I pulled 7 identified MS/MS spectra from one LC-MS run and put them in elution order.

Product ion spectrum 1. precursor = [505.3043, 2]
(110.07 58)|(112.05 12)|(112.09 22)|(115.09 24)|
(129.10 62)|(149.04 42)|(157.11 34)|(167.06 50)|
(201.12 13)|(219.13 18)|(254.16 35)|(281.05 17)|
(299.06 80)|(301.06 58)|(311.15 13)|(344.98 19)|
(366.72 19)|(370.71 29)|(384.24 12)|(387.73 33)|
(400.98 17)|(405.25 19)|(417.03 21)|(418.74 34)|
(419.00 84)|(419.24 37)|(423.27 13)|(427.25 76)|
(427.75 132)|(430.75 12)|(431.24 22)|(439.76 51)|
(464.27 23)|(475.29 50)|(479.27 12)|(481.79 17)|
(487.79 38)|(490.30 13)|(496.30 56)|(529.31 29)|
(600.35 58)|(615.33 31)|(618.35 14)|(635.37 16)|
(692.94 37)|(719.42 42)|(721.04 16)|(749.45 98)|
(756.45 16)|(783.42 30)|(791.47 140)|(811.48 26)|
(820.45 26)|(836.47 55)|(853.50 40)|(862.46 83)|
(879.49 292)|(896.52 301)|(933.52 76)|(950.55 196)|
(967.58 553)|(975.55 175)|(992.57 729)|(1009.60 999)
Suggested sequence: RPRARPGSL
Confidence in the match: probable, 90%
Other possibilities: none
Modified residues: none
Cleavages seen: 6 of 8
Fragment annotation: {"p": 1009.60, "b7": 791.47, "y8++": 427.25, "y6": 600.35, "p-H2O++": 496.30, "y8-NH3": 836.47, "b8++": 439.76, "y8": 853.50, "b2": 254.16, "y8-NH3++": 418.74, "b7-NH3++": 387.73, "y5": 529.31, "b4-NH3": 464.27, "Imm-R-NH3": 112.09, "b8-NH3++": 431.24, "y2": 219.13, "y7": 756.45, "y2-H2O": 201.12, "b8-H2O++": 430.75}

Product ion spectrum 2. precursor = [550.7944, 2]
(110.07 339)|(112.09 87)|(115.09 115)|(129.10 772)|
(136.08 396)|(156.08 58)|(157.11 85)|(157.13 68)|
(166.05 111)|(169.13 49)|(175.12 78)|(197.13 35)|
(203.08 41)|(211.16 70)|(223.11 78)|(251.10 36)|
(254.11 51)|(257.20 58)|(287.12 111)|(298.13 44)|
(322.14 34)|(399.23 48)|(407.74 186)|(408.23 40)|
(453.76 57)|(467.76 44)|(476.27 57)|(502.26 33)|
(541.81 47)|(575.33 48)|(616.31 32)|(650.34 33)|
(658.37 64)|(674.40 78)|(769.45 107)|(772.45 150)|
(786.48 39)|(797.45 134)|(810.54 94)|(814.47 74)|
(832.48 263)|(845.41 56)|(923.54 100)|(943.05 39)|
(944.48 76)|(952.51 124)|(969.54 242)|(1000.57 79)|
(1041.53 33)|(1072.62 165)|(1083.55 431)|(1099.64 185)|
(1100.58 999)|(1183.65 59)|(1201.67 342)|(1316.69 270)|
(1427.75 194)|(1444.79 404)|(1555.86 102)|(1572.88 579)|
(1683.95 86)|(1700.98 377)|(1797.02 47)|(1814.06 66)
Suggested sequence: RVMLTGRHM
Confidence in the match: probable, 90%
Other possibilities: none
Modified residues: none
Cleavages seen: 5 of 8
Fragment annotation: {"p": 1100.58, "Imm-H": 110.07, "b7++": 407.74, "b7-NH3": 797.45, "y2": 287.12, "Imm-R-NH3": 112.09, "y8": 944.48, "b7": 814.47, "b6": 658.37, "b8++": 476.27, "y7": 845.41, "b7-NH3++": 399.23, "b8-NH3++": 467.76, "a7": 786.48}

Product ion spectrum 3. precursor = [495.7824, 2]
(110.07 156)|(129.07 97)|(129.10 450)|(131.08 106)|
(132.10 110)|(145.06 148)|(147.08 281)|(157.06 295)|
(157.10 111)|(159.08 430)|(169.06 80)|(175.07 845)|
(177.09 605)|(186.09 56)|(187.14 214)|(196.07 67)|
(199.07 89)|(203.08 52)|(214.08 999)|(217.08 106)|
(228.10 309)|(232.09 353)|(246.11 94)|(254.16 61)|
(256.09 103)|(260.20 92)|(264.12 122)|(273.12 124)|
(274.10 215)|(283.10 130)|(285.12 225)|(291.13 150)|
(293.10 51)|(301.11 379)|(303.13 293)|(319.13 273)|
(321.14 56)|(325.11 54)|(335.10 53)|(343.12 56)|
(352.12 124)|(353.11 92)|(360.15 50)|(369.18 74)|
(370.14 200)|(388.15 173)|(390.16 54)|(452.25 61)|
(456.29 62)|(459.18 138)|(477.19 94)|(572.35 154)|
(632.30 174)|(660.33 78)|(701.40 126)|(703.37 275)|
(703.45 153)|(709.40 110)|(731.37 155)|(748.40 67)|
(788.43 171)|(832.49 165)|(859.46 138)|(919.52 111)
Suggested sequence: ASESRTVKL
Confidence in the match: probable, 85%
Other possibilities: none of these (outside chance, 15%)
Modified residues: none
Cleavages seen: 6 of 8
Fragment annotation: {"b2": 159.08, "a7": 703.37, "b6": 632.30, "y7": 832.49, "b7": 731.37, "y6": 703.45, "b8": 859.46, "y8": 919.52, "y1": 132.10, "a2": 131.08, "y2": 260.20}

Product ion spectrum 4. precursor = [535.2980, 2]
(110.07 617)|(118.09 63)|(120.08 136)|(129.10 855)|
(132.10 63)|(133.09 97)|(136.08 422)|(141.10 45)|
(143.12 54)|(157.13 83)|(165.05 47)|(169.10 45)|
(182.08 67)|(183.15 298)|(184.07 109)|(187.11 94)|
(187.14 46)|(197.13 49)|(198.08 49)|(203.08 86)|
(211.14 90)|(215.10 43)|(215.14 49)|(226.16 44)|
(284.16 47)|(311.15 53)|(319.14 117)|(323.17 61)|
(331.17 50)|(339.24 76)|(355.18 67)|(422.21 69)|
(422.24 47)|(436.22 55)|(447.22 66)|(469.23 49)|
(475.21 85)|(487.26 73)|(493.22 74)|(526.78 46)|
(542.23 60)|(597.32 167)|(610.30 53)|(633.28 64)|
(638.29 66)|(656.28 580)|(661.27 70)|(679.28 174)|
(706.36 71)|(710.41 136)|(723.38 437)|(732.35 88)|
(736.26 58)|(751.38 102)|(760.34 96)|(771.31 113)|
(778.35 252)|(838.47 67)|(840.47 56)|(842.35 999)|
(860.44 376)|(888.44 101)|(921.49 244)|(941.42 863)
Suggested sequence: KPIEELQNV
Confidence in the match: probable, 90%
Other possibilities: none
Modified residues: none
Cleavages seen: 6 of 8
Fragment annotation: {"b5": 597.32, "b6": 710.41, "b3": 339.24, "b7": 838.47, "y1": 118.09, "b2": 226.16, "y2-NH3": 215.10}

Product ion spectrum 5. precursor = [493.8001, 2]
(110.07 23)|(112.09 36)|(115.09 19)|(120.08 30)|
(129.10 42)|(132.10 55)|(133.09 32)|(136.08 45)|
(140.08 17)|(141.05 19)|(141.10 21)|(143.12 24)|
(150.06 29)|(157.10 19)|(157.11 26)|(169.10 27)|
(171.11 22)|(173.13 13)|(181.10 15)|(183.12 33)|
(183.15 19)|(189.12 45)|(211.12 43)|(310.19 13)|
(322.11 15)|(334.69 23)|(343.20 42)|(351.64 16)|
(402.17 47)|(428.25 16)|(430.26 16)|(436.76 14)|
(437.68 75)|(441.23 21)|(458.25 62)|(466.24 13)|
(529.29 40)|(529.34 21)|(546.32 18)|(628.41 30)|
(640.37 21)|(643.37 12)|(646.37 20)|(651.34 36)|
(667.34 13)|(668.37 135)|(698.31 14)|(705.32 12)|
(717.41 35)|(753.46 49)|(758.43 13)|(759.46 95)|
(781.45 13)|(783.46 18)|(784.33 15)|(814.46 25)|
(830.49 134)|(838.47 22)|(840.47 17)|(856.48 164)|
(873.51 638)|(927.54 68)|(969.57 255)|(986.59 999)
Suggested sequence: RAMVARLGL
Confidence in the match: secure, 99%
Other possibilities: none
Modified residues: none
Cleavages seen: 8 of 8
Fragment annotation: {"p": 986.59, "b6-NH3": 668.37, "y8": 830.49, "y7": 759.46, "b4": 458.25, "y1": 132.10, "y2": 189.12, "b2-NH3": 211.12, "b6++": 343.20, "b5": 529.29, "Imm-R-NH3": 112.09, "y6": 628.41, "b6-NH3++": 334.69, "y2-H2O": 171.11, "b8-NH3": 838.47, "y5": 529.34, "b4-NH3": 441.23, "b8++": 428.25, "a4": 430.26, "b7-NH3": 781.45}

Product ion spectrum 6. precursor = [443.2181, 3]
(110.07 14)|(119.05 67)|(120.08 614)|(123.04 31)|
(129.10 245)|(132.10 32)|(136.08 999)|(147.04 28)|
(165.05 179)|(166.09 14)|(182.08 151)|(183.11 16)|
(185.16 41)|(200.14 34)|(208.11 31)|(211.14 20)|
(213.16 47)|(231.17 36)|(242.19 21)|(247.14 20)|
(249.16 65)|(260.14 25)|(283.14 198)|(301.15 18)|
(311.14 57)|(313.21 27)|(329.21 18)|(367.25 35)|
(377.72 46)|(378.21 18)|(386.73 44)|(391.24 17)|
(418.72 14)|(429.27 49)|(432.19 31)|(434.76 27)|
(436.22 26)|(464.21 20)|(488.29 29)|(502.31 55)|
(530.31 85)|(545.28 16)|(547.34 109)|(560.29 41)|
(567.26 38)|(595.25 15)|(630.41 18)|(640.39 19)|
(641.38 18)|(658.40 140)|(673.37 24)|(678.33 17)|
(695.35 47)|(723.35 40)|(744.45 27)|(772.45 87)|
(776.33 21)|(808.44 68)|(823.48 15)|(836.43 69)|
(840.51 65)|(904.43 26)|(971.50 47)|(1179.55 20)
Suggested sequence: FYLKMKGDYY
Confidence in the match: probable, 90%
Other possibilities: none
Modified residues: none
Cleavages seen: 4 of 9
Fragment annotation: {"Imm-Y": 136.08, "Imm-F": 120.08, "a2": 283.14, "y1": 182.08, "b2": 311.14, "int(MKGD)": 432.19, "y7": 904.43, "int(KM)": 260.14, "int(LK)": 242.19, "y6": 776.33, "int(KGDY)": 464.21, "int(KGD)": 301.15}

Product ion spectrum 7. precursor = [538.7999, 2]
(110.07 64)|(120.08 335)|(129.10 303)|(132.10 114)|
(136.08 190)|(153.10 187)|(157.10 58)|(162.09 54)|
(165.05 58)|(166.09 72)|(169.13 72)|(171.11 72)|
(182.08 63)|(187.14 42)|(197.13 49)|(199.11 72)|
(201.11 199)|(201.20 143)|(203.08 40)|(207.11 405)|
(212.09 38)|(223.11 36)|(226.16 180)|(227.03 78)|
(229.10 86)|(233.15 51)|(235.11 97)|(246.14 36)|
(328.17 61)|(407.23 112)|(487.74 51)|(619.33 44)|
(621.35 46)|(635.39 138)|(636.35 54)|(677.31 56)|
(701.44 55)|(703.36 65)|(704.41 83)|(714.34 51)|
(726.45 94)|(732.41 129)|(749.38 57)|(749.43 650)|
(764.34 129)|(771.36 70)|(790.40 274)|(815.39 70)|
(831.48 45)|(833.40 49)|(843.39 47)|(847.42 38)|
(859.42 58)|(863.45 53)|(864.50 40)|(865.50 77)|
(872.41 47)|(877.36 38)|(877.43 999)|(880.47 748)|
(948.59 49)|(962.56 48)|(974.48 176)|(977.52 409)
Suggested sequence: VPMNSLRFL
Confidence in the match: secure, 99%
Other possibilities: none
Modified residues: none
Cleavages seen: 5 of 8
Fragment annotation: {"y7": 880.47, "y6": 749.43, "y8": 977.52, "Imm-F": 120.08, "y5": 635.39, "y6-NH3": 732.41, "y1": 132.10, "a2": 169.13, "b3": 328.17, "y7-NH3": 863.45, "b2": 197.13}

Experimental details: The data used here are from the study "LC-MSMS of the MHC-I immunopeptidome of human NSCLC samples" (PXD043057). Source organism: Homo sapiens. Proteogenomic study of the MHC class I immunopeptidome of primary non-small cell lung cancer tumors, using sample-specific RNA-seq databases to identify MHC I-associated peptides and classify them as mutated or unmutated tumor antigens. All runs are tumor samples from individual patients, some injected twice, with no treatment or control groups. The peptides were analyzed without enzymatic digestion. MS/MS acquired on orbitrap.